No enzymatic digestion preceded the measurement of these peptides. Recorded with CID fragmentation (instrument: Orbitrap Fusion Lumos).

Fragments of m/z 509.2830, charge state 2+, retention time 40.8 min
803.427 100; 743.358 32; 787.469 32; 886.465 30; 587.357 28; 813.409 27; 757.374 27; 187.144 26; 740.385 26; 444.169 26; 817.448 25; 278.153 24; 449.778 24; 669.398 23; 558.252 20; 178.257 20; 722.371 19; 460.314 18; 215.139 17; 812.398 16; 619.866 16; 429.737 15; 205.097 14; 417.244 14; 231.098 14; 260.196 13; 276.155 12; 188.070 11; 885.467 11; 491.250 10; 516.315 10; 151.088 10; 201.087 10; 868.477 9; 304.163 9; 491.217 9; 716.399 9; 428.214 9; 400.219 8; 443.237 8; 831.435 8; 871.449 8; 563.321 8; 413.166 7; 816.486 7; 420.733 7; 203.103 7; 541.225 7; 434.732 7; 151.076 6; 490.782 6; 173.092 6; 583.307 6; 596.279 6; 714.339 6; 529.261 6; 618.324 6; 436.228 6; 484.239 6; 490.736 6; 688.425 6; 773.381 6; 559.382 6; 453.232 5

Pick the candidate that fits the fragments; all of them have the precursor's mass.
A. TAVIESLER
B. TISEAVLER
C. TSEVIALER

Best fit: B
b and y ion matches: 3 for A, 7 for B and 2 for C.

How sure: very strong, 99%
Peaks accounted for: 187.144 a2, 215.139 b2, 304.163 y2, 400.219 y3-17, 417.244 y3, 484.239 b5-18, 516.315 y4, 583.307 b6-18, 587.357 y5, 716.399 y6, 803.427 y7